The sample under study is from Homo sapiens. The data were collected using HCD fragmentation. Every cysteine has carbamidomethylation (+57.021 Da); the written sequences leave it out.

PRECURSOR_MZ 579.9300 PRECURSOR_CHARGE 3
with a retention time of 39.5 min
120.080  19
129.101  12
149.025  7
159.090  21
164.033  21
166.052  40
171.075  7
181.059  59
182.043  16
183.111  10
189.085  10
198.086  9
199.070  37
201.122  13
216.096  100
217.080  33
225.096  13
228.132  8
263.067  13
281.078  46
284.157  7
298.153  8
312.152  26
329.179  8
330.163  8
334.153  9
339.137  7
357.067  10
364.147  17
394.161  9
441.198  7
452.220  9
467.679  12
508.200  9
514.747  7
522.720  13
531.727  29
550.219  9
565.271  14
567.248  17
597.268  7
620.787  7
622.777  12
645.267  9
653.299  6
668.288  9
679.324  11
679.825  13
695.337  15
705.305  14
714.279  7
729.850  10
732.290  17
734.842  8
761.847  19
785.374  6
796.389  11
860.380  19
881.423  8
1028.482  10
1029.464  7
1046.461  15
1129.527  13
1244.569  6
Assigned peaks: {"y1": 166.052, "y2": 281.078, "y3": 394.161, "y4": 508.200, "y6": 732.290, "y7": 860.380, "y8": 1046.461, "y9++": 597.268, "y11++": 705.305, "y12++": 761.847, "b2": 216.096, "b3": 329.179, "y2-CH4SO": 217.080, "y2-H2O": 263.067, "y3-CH4SO": 330.163, "y6-H2O": 714.279, "y7-CH4SO": 796.389, "y9-CH4SO": 1129.527, "y9-CH4SO++": 565.271, "y12-CH4SO++": 729.850, "b2-H2O": 198.086, "b2-NH3": 199.070, "b3-NH3": 312.152, "int. LS-H2O": 183.111, "int. LS": 201.122, "int. SH": 225.096, "int. NL": 228.132, "int. FW": 334.153, "int. SHN": 339.137, "int. SEF": 364.147, "int. SHNL": 452.220, "immonium F": 120.080, "immonium W": 159.090}
Hits:
- SQLSEFWKSHNLDM(ox) [very strong]
Mods: oxidation on M14 | Chemical formula: C76H112N20O25S | Mass error: -8.4 ppm | Intensity explained: 62% | Backbone bonds with an ion: 10 of 13 | Taxon: Homo sapiens | Residues the ladder does not order: S1-Q2, S4-E5, S9-H10